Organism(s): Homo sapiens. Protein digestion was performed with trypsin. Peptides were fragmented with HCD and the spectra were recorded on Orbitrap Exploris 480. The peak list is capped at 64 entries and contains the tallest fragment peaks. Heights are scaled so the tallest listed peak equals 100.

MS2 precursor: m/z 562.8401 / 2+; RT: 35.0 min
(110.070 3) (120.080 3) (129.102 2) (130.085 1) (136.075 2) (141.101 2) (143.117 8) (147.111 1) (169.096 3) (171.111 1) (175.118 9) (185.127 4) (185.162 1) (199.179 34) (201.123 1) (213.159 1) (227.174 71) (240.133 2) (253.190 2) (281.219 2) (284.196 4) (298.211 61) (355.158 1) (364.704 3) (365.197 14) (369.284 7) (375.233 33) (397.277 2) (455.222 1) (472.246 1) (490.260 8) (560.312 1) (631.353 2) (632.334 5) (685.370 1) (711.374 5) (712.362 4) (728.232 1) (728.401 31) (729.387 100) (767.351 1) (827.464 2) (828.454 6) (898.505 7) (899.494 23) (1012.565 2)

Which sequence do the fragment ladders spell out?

The uncharged mass of the precursor at m/z 562.8401 (2+) is 1123.666 Da.

Reading from the C-terminal end, the y series starts at water plus a proton (19.018):
y1 175.118: +156.100 = R
y3 375.233: +200.115 = a gap that could be L/I + S, or T + V
y5 560.312: +185.079 = a gap that could be A + N, or G + Q
y6 631.353: +71.041 = A
y7 728.401: +97.048 = P
y8 827.464: +99.063 = V
y9 898.505: +71.041 = A
From the last y ion up to MH+: 226.17 = maybe L/I + L/I

Reading from the N-terminal end, the b series starts at a proton (1.007):
b2 227.174: +226.167 = maybe L/I + L/I
b3 298.211: +71.037 = A
b4 397.277: +99.066 = V

From these steps alone: (226.167 Da)AVPA(185.079 Da)(200.115 Da)R.

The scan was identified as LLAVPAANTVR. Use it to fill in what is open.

226.167 Da is LL, whose residues add up to 226.168.
185.079 Da is AN, whose residues add up to 185.080.
200.115 Da is TV, whose residues add up to 200.116.
Calculated mass 1123.671 Da; observed 1123.666 Da.

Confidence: 0.99
Identified fragments:
- int(PA-28), 141.101
- int(AV-28), 143.117
- int(PA), 169.096
- int(AV), 171.111
- y1, 175.118
- int(LA), 185.127
- a2, 199.179
- int(TV), 201.123
- b2, 227.174
- int(PAA), 240.133
- int(LAV), 284.196
- b3, 298.211
- y7^2, 364.704
- a4, 369.284
- y3, 375.233
- b4, 397.277
- int(PAANT), 455.222
- y4-17, 472.246
- y5, 560.312
- y6, 631.353
- y7-17, 711.374
- y7, 728.401
- y8, 827.464
- y9, 898.505